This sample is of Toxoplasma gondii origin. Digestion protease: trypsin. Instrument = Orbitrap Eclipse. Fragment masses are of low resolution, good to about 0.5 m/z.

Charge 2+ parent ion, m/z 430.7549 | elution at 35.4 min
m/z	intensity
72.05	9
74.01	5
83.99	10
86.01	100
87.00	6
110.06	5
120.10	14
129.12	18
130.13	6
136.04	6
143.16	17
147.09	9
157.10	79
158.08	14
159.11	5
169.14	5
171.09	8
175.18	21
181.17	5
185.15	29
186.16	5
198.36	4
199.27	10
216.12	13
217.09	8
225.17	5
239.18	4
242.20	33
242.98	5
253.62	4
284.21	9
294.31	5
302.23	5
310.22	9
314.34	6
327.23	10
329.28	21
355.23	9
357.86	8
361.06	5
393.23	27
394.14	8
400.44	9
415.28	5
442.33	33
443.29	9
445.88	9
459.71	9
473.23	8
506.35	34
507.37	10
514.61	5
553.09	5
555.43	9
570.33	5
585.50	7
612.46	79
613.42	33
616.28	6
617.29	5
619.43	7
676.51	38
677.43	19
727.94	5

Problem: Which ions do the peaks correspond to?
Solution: y1 +R 175.18; y3 +AM[Oxidation] 393.23; y4 +I 506.35; y5 +L 619.43; y5²⁺ 310.22; y6 +G 676.51; b2 +AL 185.15; b3 +G 242.20; b4 +L 355.23; a2 157.10; L/I immonium 86.01; y3+i 394.14; y4+i 507.37; y6+i 677.43

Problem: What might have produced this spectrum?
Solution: ALGLIAM[Oxidation]R (confidence 99%)

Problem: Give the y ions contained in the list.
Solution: y1, y3, y4, y5 and y6.

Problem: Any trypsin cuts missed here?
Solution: It has none.

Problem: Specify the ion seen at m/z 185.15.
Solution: m/z 185.15 = b2; the first 2 residues (AL), charge 1+.